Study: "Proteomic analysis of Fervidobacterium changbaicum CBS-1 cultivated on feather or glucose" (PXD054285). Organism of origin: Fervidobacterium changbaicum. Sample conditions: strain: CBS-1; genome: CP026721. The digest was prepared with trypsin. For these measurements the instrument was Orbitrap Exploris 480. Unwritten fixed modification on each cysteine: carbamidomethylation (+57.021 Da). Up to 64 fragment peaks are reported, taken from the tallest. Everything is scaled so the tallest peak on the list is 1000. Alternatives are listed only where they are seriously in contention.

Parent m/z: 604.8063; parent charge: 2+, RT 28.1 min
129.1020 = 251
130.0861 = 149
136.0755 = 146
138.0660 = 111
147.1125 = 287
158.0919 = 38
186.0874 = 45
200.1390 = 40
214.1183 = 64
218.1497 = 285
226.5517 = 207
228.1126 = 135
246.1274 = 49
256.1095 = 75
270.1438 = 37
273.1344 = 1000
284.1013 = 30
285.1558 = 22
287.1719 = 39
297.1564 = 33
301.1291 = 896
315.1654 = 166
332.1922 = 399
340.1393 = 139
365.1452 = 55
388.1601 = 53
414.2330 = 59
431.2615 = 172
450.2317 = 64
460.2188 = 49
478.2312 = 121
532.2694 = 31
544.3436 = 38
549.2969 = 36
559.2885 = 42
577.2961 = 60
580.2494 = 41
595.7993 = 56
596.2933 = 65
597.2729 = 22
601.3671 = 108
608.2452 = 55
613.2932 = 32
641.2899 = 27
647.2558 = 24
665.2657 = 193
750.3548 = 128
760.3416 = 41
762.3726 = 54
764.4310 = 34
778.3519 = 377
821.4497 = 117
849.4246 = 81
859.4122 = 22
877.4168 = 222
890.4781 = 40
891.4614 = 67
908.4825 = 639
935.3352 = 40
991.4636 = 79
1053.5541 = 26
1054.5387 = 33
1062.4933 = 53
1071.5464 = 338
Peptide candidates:
* HYSGYGLVNAK (confident)
PTMs: none
Elemental formula: C55H81N15O16
Precursor mass error: -0.4 ppm
Explained intensity: 82%
Bond coverage: 10 of 10
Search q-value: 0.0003
Protein's organism: Fervidobacterium changbaicum
Termini: one end was not made by the enzyme
Fragment matches: 147.1125 y1+ +K, 218.1497 y2+ +A, 332.1922 y3+ +N, 431.2615 y4+ +V, 544.3436 y5+ +L, 601.3671 y6+ +G, 764.4310 y7+ +Y, 821.4497 y8+ +G, 908.4825 y9+ +S, 1071.5464 y10+ +Y, 301.1291 b2+ +HY, 388.1601 b3+ +S, 608.2452 b5+ +GY, 665.2657 b6+ +G, 778.3519 b7+ +L, 877.4168 b8+ +V, 991.4636 b9+ +N, 1062.4933 b10+ +A, 129.1020 y1-H2O+, 130.0861 y1-NH3+, 200.1390 y2-H2O+, 315.1654 y3-NH3+, 414.2330 y4-NH3+, 890.4781 y9-H2O+, 891.4614 y9-NH3+, 647.2558 b6-H2O+, 760.3416 b7-H2O+, 859.4122 b8-H2O+, 273.1344 a2+, 580.2494 a5+, 750.3548 a7+, 849.4246 a8+, 595.7993 precursor-H2O++, 596.2933 precursor-NH3++, 158.0919 int NA-CO, 186.0874 int NA, 214.1183 int VN, 285.1558 int VNA, 365.1452 int SGYG, 136.0755 immonium Y